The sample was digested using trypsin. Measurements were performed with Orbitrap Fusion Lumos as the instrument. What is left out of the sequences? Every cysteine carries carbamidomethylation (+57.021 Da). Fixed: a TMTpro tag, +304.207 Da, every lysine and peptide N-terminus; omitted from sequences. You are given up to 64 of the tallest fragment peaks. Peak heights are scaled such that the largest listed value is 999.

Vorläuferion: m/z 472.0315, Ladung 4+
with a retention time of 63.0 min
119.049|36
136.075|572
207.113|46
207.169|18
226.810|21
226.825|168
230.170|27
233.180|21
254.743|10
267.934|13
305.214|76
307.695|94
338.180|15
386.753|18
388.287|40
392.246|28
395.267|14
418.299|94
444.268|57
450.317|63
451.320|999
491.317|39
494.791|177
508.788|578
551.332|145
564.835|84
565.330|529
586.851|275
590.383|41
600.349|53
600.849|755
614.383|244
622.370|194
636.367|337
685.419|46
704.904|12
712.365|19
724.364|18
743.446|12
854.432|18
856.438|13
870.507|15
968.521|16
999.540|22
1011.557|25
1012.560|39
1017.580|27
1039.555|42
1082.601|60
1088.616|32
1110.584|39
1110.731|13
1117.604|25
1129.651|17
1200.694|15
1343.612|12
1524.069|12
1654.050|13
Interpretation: LPTRDELAAYK (prob. 99%)
Mods: only the fixed ones | Formula: C73[13C]14H143N17[15N]4O24 | Calculated mass: 1884.0966 Da | Matched intensity: 70% | Backbone bonds with an ion: 8 of 10 | Measured neutral mass: 1884.097 Da | Order not fixed by the main ion series: P2-R4
Peak labels:
451.320,y1+
614.383,y2+
307.695,y2++
685.419,y3+
418.299,b1+
386.753,b4++
444.268,b5++
508.788,b6++
1129.651,b7+
565.330,b7++
1200.694,b8+
600.849,b8++
636.367,b9++
870.507,b5-NH3+
999.540,b6-NH3+
712.365,int(PTRDEL)
136.075,imm. Y
305.214,whole tag